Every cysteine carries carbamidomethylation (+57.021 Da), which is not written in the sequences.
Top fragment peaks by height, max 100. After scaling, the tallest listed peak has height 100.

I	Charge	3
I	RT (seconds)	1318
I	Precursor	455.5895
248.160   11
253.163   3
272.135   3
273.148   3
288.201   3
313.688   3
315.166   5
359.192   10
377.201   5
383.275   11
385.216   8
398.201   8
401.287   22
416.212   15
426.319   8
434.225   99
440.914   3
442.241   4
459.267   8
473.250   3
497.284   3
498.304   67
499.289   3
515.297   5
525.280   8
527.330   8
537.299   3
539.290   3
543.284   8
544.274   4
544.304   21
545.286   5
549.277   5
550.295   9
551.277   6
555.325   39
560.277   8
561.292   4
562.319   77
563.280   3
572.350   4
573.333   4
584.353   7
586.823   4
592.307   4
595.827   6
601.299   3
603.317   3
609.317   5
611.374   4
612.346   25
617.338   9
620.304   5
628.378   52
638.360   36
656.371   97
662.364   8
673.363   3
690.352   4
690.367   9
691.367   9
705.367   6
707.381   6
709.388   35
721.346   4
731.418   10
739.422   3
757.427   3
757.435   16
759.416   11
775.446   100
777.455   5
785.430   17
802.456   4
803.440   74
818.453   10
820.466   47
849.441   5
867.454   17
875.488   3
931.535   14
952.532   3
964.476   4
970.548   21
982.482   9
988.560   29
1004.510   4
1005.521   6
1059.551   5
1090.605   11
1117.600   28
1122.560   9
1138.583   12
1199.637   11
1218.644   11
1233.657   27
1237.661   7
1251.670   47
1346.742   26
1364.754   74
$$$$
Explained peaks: y2 +TK = 248.16 | y3 +E = 377.20 | y4 +G = 434.23 | y5 +K = 562.32 | y6 +F = 709.39 | y8 +GT = 867.45 | y9 +N[Deamidated] = 982.48 | y10 +R = 1138.58 | y11 +L = 1251.67 | b3 +LLR = 383.28 | b4 +N[Deamidated] = 498.30 | b5 +G = 555.33 | b6 +T = 656.37 | b7 +F = 803.44 | b8 +K = 931.54 | b9 +G = 988.56 | b10 +E = 1117.60 | b11 +T = 1218.64 | y3-H2O = 359.19 | y4-H2O = 416.21 | y5-H2O = 544.30 | y5-NH3++ = 273.15 | y8-H2O = 849.44 | y9-H2O = 964.48 | y11-H2O = 1233.66 | y11-H2O++ = 617.34 | b6-H2O = 638.36 | b7-H2O = 785.43 | b9-H2O = 970.55 | b10-H2O++ = 550.30 | a5 = 527.33 | a6 = 628.38 | a7 = 775.45 | p = 1364.75 | internal-RN[Deamidated] = 272.14 | internal-KGE = 315.17 | internal-LRN[Deamidated] = 385.22 | internal-LRN[Deamidated]G = 442.24
Ranking:
#1 LLRN[Deamidated]GTFKGETK (99%)
PTMs: deamidation on N4
Elemental formula: C60H101N17O19
Monoisotopic mass: 1363.7460 Da
Precursor mass error: +0.5 ppm
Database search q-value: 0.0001
Precursor neutral mass: 1363.747 Da
Order not fixed by the main ion series: none

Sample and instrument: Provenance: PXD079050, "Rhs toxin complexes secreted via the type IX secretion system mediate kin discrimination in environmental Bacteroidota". The biological material was derived from Chryseobacterium nematophagum. Recorded for this sample: material: culture supernatant (secreted proteins); genotype: wild type; time: overnight culture; extract: TCA precipitation. The protease used was trypsin. The experiment used timsTOF HT as its mass spectrometer.